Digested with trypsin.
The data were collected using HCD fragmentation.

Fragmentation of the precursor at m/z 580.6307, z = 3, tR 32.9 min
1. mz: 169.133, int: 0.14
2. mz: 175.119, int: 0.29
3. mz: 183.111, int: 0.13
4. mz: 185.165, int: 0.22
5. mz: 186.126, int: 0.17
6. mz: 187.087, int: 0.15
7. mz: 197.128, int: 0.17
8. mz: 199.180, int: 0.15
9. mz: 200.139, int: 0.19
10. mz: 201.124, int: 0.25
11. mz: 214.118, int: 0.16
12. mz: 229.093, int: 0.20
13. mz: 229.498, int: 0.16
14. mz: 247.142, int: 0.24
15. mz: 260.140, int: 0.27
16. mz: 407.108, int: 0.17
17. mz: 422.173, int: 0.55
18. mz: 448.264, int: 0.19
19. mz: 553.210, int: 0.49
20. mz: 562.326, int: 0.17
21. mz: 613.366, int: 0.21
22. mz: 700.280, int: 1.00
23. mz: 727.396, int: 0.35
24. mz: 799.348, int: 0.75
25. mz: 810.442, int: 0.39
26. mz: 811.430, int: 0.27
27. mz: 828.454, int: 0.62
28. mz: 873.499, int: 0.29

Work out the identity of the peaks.
422.173 y(3) +C(+57.02)DK, 553.210 y(4) +M, 700.280 y(5) +F, 799.348 y(6) +V, 613.366 b(5), 727.396 b(6) +N, 828.454 b(7) +T, 810.442 b(7)-H2O, 811.430 b(7)-NH3, 247.142 int(VF), 407.108 int(MC(+57.02)D)

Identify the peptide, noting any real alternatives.
KIEEINTLVFMC(+57.02)DK, probability 99%

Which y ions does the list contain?
y3, y4, y5 and y6.

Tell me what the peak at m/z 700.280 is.
Peak m/z 700.280 -> y(5): the last 5 residues (FMCDK), charge 1+.

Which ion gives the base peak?
The signal at m/z 700.280 is annotated y(5): the last 5 residues (FMCDK), charge 1+.

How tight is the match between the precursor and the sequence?
The expected m/z is 580.6284, making the error +4.0 ppm.